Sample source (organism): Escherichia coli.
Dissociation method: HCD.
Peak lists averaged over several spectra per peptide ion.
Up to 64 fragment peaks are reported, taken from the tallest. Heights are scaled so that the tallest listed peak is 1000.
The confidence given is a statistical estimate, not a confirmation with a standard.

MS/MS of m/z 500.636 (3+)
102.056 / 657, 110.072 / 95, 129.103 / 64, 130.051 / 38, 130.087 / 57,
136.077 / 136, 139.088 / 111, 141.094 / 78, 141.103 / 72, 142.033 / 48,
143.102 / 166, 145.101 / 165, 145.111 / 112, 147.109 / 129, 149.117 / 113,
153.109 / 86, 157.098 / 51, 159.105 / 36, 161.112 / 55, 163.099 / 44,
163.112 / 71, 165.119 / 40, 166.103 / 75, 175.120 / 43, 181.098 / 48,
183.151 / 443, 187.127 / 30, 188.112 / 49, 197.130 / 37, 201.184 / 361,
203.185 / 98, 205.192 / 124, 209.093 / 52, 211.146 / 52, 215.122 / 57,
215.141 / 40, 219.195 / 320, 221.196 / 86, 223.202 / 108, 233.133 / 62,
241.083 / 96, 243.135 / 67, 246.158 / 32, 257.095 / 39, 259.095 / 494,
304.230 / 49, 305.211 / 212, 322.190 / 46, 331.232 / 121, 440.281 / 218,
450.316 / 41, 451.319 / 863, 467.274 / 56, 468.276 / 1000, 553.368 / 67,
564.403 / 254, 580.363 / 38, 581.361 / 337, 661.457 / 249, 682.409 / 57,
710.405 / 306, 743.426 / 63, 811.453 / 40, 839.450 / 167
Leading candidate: [+304.2054]-YIEEPIK[+304.2054]
Estimated confidence: confident
Chemical formula: C56[13C]14H114N14[15N]2O19
Protein's organism: Escherichia coli
Order not fixed by the main ion series: none
Peaks accounted for:
102.056 → imm(E)
136.077 → imm(Y)
183.151 → int PI-CO
211.146 → int PI
215.141 → int IE-CO
241.083 → int EE-H2O
243.135 → int IE
259.095 → int EE
305.211 → intact tag
331.232 → y3 2+
440.281 → a1
451.319 → y1
468.276 → b1
553.368 → a2
564.403 → y2
581.361 → b2
661.457 → y3
682.409 → a3
710.405 → b3
811.453 → a4
839.450 → b4